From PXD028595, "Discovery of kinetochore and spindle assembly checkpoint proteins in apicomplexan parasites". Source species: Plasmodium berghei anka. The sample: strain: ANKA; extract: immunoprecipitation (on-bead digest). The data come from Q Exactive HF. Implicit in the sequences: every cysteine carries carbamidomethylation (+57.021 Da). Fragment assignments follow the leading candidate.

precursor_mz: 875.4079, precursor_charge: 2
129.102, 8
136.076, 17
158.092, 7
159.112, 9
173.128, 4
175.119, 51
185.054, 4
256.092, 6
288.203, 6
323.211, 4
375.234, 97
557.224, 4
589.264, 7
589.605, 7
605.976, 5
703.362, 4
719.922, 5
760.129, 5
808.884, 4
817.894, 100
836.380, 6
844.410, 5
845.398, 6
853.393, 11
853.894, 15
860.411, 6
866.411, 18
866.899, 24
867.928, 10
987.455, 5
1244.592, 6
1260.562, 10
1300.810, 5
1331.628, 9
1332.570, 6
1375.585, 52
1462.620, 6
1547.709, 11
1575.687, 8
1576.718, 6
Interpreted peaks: none
Proposed peptides: unassigned
Neutral mass: 1748.801 Da